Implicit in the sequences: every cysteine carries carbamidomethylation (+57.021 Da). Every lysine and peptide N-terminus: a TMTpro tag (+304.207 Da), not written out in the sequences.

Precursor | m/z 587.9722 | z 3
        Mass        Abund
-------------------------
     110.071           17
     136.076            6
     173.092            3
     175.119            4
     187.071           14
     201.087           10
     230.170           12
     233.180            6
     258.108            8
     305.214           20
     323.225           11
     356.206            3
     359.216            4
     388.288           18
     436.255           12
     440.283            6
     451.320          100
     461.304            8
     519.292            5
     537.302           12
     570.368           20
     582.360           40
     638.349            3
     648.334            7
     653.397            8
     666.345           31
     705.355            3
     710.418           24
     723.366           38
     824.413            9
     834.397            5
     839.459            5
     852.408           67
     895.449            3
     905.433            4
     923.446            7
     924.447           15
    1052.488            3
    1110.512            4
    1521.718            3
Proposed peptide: MTEGEAEGAMK (prob. 0.99)
Modified residues: only the fixed ones
Chemical formula: C61[13C]14H126N14[15N]4O25S2
Monoisotopic mass: 1760.8934 Da
Matched intensity: 76%
Bonds covered: 10 of 10
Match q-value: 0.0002
Order taken from the database: none
Labelled peaks:
451.320: y1
852.408: b5
582.360: y2
723.366: b4
666.345: b3
710.418: y4
305.214: cleaved tag
187.071: EG internal
436.255: b1
537.302: b2
201.087: EA internal
824.413: a5
653.397: y3
258.108: GEA internal
923.446: b6
648.334: b3-H2O
839.459: y5
834.397: b5-H2O
519.292: b2-H2O
905.433: b6-H2O
705.355: b4-H2O
1052.488: b7
173.092: EA-CO internal
638.349: a3
895.449: a6

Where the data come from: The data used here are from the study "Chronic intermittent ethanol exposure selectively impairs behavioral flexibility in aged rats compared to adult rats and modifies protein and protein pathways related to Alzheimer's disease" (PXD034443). The sample under study is from Rattus norvegicus. Recorded for this sample: material: hippocampus; time: young adult (8 weeks old at start); tmt mix: ethanol gavage and water gavage rats; fraction: 17. Proteins were cut into peptides with trypsin. The mass spectrometer used for acquisition was Q Exactive HF.